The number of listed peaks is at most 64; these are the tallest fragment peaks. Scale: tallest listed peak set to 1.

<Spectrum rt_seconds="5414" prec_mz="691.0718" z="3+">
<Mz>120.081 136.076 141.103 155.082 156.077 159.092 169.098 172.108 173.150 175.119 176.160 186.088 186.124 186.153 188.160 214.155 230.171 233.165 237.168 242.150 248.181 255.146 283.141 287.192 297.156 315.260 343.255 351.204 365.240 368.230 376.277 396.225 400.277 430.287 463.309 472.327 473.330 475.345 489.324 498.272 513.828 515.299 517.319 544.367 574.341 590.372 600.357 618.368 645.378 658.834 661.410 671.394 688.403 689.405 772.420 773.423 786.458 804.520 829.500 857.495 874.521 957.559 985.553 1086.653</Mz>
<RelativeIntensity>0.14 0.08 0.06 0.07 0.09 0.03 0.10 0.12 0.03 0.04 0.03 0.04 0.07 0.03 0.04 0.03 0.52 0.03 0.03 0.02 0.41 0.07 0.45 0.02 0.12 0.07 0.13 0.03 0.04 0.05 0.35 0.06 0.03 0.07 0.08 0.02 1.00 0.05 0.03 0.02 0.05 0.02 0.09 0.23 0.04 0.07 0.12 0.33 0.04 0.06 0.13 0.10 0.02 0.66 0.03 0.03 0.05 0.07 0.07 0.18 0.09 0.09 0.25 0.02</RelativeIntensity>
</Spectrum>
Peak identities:
m/z 120.08: F immonium
m/z 141.10: internal AP-CO
m/z 155.08: internal PG
m/z 169.10: internal AP
m/z 186.09: internal GQ
m/z 214.16: internal QL-CO
m/z 230.17: intact tag
m/z 237.17: y2^2+
m/z 242.15: internal QL
m/z 283.14: internal QPG
m/z 297.16: internal PAQ
m/z 315.26: a1
m/z 343.26: b1
m/z 376.28: y1
m/z 396.23: internal PGQL
m/z 430.29: b2
m/z 473.33: y2
m/z 489.32: a3
m/z 517.32: b3
m/z 544.37: y3
m/z 590.37: a4
m/z 600.36: b4-H2O
m/z 618.37: b4
m/z 661.41: a5
m/z 671.39: b5-H2O
m/z 689.41: b5
m/z 786.46: b6
m/z 804.52: y5
m/z 829.50: a7
m/z 857.50: b7
m/z 957.56: a8
m/z 985.55: b8
m/z 1086.65: y8
Best hit: [TMT6plex]-LSSTAPAQPGQLFAPK[TMT6plex] (confident, 99%)
Modifications: a TMT 6/10/11-plex tag on the N-terminus and a TMT 6/10/11-plex tag on K16
Formula: C89[13C]8H157N21[15N]2O26
Precursor error: +2.7 ppm
Explained intensity: 76%
Bonds covered: 12 of 15
From protein: Myotubularin-related protein 5 (Sbf1, Q6ZPE2)
Taxon: Mus musculus
Measured neutral mass: 2070.194 Da

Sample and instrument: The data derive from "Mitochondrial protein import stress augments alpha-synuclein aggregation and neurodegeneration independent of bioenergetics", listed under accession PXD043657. The sample originates from Mus musculus. Recorded for this sample: material: spinal cord, Triton X-100 insoluble fraction; extract: 0.5% Triton X-100 insoluble fraction. Digestion: trypsin. MS used: Orbitrap Fusion Lumos.